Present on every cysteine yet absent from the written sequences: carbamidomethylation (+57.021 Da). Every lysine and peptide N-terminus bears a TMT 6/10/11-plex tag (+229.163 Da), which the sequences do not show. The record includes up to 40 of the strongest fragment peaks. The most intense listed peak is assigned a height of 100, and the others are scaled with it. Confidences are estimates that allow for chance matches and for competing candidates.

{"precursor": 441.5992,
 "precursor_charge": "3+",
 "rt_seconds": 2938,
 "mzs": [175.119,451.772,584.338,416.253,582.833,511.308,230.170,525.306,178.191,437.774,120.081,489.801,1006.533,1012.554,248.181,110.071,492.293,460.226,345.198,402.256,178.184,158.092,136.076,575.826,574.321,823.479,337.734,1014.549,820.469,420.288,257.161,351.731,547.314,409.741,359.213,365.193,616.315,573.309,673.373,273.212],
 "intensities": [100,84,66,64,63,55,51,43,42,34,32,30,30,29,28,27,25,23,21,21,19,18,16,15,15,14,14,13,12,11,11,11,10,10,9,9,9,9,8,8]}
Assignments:
175.119,y1
451.772,b4²⁺
416.253,b3²⁺
230.170,cleaved tag
525.306,b5²⁺
120.081,immonium F
489.801,y6²⁺
492.293,y4
345.198,b1
158.092,y1-NH3
257.161,y2-NH3
351.731,b2²⁺
Assignment: DKEAFVR (prob. 99%)
Modifications: only the fixed ones
Chemical formula: C54[13C]8H101N13[15N]2O16
Error: -0.2 ppm
Protein: NADP-dependent malic enzyme, mitochondrial (ME3, Q16798)
Protein's organism: Homo sapiens
Order not fixed by the main ion series: none

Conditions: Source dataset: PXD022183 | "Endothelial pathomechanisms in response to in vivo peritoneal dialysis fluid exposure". The biological source of the sample is Homo sapiens. Digestion of the proteins employed trypsin. Data were collected with HCD fragmentation on Q Exactive.